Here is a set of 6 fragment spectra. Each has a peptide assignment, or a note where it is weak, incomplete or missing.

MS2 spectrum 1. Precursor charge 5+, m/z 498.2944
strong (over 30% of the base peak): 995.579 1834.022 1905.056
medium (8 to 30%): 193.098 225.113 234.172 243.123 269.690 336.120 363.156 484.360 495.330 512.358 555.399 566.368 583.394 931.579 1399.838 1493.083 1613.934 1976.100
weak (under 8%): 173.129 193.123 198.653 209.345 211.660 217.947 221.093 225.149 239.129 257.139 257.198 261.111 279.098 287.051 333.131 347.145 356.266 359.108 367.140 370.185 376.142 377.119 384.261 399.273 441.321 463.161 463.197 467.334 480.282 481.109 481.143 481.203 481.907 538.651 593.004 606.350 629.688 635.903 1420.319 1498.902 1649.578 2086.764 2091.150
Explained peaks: y11(2+) (635.90), y12 (1399.84), y13 (1498.90), y14 (1613.93), y14(3+) (538.65), y15(3+) (593.00), y16 (1834.02), y17 (1905.06), y18 (1976.10), b2 (257.20), b4 (441.32), b5 (512.36), b6 (583.39), b5-NH3 (495.33), b6-NH3 (566.37), a5 (484.36), a6 (555.40), int(GY-CO) (193.10), int(GY) (221.09), int(YD) (279.10), int(GYD) (336.12), int(KALA) (384.26)
Best hit: KKALAAAGYDVEKNNSRIKLGLK [low]; alternatively KKALAAAGYDVEKNNSRIKLGIK [low]
Leucine and isoleucine cannot be told apart here.

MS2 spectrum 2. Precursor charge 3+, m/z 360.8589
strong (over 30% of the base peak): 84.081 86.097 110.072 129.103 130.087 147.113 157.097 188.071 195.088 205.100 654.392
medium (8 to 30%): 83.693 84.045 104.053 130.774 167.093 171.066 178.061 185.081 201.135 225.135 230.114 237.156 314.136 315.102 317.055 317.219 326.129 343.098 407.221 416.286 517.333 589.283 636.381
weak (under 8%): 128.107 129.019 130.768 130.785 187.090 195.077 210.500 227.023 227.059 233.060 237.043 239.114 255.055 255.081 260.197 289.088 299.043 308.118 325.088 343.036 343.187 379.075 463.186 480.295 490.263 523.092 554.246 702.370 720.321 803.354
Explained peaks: y1 (147.11), y2 (260.20), y3 (317.22), y4 (416.29), y5 (517.33), y6 (654.39), y9(2+) (490.26), y1-H2O (129.10), y1-NH3 (130.09), y6-H2O (636.38), b8-H2O (803.35), a2 (205.10), int(MGH) (326.13), int(MGHH) (463.19), immonium K-NH3 (84.08), immonium L/I (86.10), immonium M (104.05), immonium H (110.07)
Best hit: TMGHHTVGLK [very high]
Modifications: none; Calculated mass: 1079.5546 Da; Matched intensity: 47%; Bond coverage: 7 of 9; Protein match: Neuroblast differentiation-associated protein AHNAK (AHNAK, Q09666); Residues: 76-85; Taxon: Homo sapiens; Residues whose order the peaks leave open: M2-H4

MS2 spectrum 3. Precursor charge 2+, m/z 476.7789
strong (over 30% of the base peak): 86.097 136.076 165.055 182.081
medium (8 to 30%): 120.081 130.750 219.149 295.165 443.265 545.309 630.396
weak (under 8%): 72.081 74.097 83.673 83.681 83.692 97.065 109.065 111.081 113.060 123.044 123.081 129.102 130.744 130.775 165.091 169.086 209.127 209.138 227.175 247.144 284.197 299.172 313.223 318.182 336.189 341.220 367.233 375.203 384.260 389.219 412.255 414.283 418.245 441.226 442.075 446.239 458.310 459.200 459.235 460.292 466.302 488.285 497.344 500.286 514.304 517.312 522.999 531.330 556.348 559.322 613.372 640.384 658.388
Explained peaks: y1 (182.08), y2 (295.17), b2 (247.14), b3 (318.18), b4 (375.20), b5 (488.29), b6 (545.31), b7 (658.39), b7-H2O (640.38), a2 (219.15), a5 (460.29), a6 (517.31), a7 (630.40), int(LL) (227.18), int(LGL) (284.20), int(AGLG) (299.17), int(VAGL) (341.22), immonium V (72.08), immonium L/I (86.10), immonium F (120.08), immonium Y (136.08)
Best hit: FVAGLGLLY [high]; alternatively VFANILLY [very low]
The evidence is split between these peptides.
Modifications: none; Calculated mass: 951.5430 Da; Matched intensity: 61%; Bond coverage: 7 of 8; Protein match: Suppressor of tumorigenicity 7 protein-like (ST7L, Q8TDW4); Residues: 46-54; Taxon: Homo sapiens; Residues whose order the peaks leave open: F1-V2

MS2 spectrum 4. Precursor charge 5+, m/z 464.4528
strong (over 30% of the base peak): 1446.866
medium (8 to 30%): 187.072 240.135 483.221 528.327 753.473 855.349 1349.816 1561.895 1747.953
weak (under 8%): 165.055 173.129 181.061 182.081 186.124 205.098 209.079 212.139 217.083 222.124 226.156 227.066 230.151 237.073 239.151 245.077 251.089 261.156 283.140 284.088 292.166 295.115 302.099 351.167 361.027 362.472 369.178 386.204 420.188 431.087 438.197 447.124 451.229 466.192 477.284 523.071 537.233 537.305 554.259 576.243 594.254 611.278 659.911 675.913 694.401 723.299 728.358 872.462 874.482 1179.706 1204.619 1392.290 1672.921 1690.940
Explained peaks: y4 (528.33), y6 (753.47), y10 (1179.71), y12 (1349.82), y13 (1446.87), y14 (1561.90), y15 (1690.94), y16 (1747.95), y16(2+) (874.48), b3 (386.20), y15-H2O (1672.92), b2-H2O (239.15), b2-NH3 (240.14), b3-NH3 (369.18), b4-NH3 (483.22), b5-NH3 (554.26), b6-NH3 (611.28), b8-NH3 (855.35), int(GE) (187.07), int(ED-CO) (217.08), int(PK) (226.16), int(ED-H2O) (227.07), int(ED) (245.08), int(GED-H2O) (284.09), int(GED) (302.10)
Best hit: QKENAGEDPGLARQAPKPRKQ [high]
Modifications: none; Calculated mass: 2317.2251 Da; Matched intensity: 70%; Bond coverage: 9 of 20; Protein match: Dermcidin (DCD, P81605); Residues: 41-61; Taxon: Homo sapiens; Residues whose order the peaks leave open: Q1-E3, N4-A5, G10-L11, A12-A15, P16-K17, P18-Q21

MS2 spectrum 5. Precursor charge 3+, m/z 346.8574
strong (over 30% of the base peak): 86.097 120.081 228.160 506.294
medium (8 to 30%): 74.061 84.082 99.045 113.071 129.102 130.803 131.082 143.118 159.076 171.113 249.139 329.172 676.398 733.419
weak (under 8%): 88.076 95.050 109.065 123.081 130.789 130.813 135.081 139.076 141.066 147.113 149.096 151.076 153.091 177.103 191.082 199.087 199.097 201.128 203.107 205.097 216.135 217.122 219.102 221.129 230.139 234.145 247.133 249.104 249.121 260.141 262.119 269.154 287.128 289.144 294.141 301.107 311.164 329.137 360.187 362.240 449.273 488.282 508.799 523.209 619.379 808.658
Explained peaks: y1 (147.11), y1(2+) (74.06), y2 (234.15), y3 (362.24), y4 (449.27), y5 (506.29), y6 (619.38), y7 (676.40), y8 (733.42), b2 (159.08), y1-H2O (129.10), y2-H2O (216.14), y2-NH3 (217.12), y5-H2O (488.28), b2-H2O (141.07), a2 (131.08), int(GL-CO) (143.12), int(GL) (171.11), int(FG-CO) (177.10), int(FG) (205.10), int(FGG) (262.12), int(GSKS) (360.19), immonium K-NH3 (84.08), immonium L/I (86.10), immonium F (120.08)
Best hit: GTFGGLGSKSK [very high]
Modifications: none; Calculated mass: 1037.5506 Da; Matched intensity: 62%; Bond coverage: 9 of 10; Protein match: Neuroblast differentiation-associated protein AHNAK (AHNAK, Q09666); Residues: 5823-5833; Taxon: Homo sapiens; Residues whose order the peaks leave open: G1-T2

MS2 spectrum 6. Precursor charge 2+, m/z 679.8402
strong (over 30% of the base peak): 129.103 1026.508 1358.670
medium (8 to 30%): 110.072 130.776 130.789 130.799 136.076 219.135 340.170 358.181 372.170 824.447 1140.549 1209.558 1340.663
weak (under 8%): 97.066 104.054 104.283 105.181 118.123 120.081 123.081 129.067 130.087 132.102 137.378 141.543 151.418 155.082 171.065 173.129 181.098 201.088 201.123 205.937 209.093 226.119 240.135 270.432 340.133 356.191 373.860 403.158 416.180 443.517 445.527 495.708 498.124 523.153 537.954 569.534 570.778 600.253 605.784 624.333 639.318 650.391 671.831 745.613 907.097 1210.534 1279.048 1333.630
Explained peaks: y1 (132.10), y2 (219.14), b2 (209.09), b3 (340.13), b5 (624.33), b7 (824.45), b9 (1026.51), b10 (1140.55), b10(2+) (570.78), y2-H2O (201.12), b11-NH3(2+) (605.78), a2 (181.10), p (1358.67), int(VSDN) (416.18), immonium M (104.05)
Best hit: [Gln->pyro-Glu]-QPMKRTVSDNSL [very high]
Modifications: cyclisation to pyroglutamate on the N-terminus; Calculated mass: 1357.6660 Da; Matched intensity: 38%; Bond coverage: 7 of 11; Protein match: Formin-binding protein 1 (FNBP1, Q96RU3); Residues: 289-300; Taxon: Homo sapiens; Residues whose order the peaks leave open: Q1-P2, K4-R5, T6-V7, S8-D9

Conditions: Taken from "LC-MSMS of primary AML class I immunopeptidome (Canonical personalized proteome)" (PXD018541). Species sampled: Homo sapiens. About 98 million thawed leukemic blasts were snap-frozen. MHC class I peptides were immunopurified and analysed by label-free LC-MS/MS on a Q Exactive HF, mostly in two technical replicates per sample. Digestion enzyme: none used. Instrument | Q Exactive HF.